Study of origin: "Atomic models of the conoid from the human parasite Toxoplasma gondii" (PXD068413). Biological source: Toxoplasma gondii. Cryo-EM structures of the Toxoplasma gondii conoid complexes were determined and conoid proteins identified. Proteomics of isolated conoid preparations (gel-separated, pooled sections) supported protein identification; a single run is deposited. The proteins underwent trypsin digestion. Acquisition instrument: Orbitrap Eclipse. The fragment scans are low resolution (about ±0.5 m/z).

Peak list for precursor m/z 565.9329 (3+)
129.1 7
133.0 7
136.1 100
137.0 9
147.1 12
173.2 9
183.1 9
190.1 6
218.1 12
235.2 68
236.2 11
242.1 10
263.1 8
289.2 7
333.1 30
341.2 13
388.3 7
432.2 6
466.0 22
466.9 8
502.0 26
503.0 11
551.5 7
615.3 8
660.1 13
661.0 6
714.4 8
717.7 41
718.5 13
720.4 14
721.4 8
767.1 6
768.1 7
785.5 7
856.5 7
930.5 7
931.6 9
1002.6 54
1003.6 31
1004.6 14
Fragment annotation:
| m/z | ion |
|---|---|
| 147.1 | y1 +K |
| 218.1 | y2 +A |
| 289.2 | y3 +A |
| 388.3 | y4 +V |
| 1002.6 | y9 |
| 502.0 | y9(2+) |
| 551.5 | y10(2+) +V |
| 660.1 | y12(2+) +GC(+57.02) |
| 717.7 | y13(2+) +D |
| 263.1 | b2 +YV |
| 129.1 | y1-H2O |
| 235.2 | a2 |
| 136.1 | imm. Y |
| 1003.6 | y9+i |
Proposed sequence: YVDGC(+57.02)VPC(+57.02)KNDVAAK
Certainty: 0.99
Calculated monoisotopic mass: 1694.7756 Da | Mass error: +0.7 ppm | Intensity explained: 60% | Bond coverage: 8 of 14 | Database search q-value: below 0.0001 | Organism: Toxoplasma gondii | Residues the ladder does not order: Y1-V2, G4-C5, P7-D11